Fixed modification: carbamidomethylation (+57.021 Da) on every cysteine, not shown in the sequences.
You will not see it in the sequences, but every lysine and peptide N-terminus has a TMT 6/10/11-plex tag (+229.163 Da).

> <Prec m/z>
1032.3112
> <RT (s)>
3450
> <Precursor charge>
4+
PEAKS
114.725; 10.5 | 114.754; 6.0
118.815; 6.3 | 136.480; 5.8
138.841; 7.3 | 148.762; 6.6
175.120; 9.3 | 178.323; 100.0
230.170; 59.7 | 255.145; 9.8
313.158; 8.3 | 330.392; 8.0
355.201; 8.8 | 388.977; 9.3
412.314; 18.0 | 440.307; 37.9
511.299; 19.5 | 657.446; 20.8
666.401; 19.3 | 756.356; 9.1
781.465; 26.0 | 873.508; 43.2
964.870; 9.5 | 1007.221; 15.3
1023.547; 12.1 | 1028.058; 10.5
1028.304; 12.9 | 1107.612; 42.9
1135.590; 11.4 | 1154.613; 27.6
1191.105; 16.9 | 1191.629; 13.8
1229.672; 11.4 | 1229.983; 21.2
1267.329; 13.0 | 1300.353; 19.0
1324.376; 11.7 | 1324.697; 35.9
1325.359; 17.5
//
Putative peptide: PLPEPSEQEGESVKASQEPSPKPGTEVIPAAPR
ID confidence: 90%
PTMs: only the fixed ones
Elemental formula: C173[13C]12H300N43[15N]3O59
Mass error: -1.1 ppm
Matched intensity: 47%
Bond coverage: 8 of 32
Organism: Homo sapiens
Observed mass: 4125.216 Da
Order taken from the database: P3-E4, P5-E18, P19-S20, P21-K22, P23-I28, P29-P32
Assignments: 175.120 y1, 230.170 tag ion, 255.145 y2-NH3, 412.314 a2, 440.307 b2, 511.299 y5, 666.401 b4, 781.465 y13 2+, 873.508 y15 2+, 1007.221 b22 3+, 1028.058 precursor-NH3 4+, 1028.304 precursor-NH3 4+ iso1, 1107.612 y11, 1191.105 b18 2+, 1267.329 y32 3+

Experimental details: Species sampled: Homo sapiens. The sample: material: cultured cells. The proteins had been digested by trypsin. Spectra were recorded on Orbitrap Fusion Lumos using HCD fragmentation.